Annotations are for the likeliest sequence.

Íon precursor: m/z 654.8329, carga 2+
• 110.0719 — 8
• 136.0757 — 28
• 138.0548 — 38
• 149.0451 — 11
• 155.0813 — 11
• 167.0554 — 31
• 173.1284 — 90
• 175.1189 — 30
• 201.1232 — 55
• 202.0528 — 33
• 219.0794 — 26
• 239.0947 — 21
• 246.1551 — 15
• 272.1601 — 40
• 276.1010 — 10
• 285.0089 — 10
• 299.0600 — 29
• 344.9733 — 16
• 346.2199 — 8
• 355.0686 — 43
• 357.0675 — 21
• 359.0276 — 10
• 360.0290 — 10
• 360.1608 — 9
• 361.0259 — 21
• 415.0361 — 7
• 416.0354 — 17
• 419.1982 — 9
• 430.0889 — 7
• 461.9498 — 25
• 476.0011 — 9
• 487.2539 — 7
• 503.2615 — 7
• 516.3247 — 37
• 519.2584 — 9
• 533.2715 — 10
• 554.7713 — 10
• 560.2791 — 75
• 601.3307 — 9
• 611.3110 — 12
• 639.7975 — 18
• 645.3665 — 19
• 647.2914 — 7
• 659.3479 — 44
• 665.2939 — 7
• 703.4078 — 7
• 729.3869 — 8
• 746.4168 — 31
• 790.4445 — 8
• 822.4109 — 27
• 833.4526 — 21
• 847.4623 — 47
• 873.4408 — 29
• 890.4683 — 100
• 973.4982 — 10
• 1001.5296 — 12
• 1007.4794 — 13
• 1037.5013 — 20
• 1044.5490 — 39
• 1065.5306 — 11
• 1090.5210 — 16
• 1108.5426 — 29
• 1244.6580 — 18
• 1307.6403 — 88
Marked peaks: 175.12 y1, 346.22 y2, 516.32 y4, 645.37 y5, 746.42 y6, 833.45 y7, 890.47 y8, 1037.50 y9, 519.26 y9^2, 1108.54 y10, 554.77 y10^2, 611.31 y11^2, 201.12 b2, 272.16 b3, 419.20 b4, 729.39 y6-NH3, 873.44 y8-NH3, 487.25 y9-CH4SO^2, 1044.55 y10-CH4SO, 1090.52 y10-H2O, 173.13 a2, 276.10 internal AM(+15.99)G
Hits:
#1 SIAM(+15.99)GSTEGLK(+43.01)R	strong
Molecular formula: C52H93N17O20S | Monoisotopic mass: 1307.6504 Da | Share of listed intensity explained: 42% | Bond coverage: 10 of 11 | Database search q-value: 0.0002 | Order not fixed by the main ion series: G9-L10

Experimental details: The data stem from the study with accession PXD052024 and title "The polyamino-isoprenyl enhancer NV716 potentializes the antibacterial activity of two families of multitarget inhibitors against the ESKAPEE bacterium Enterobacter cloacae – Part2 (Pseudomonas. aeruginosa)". The analysed material came from Pseudomonas aeruginosa BWHPSA046. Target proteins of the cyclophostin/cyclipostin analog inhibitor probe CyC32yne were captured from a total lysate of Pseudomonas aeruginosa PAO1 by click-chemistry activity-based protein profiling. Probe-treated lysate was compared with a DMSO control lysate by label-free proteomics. The sample: strain: PAO1; material: total cell lysate; extract: streptavidin enrichment of desthiobiotin-clicked proteins. Peptides were produced with trypsin as the protease. The mass spectrometer was Q Exactive Plus. Fragment peaks have been charge-reduced to 1+ wherever their charge could be determined.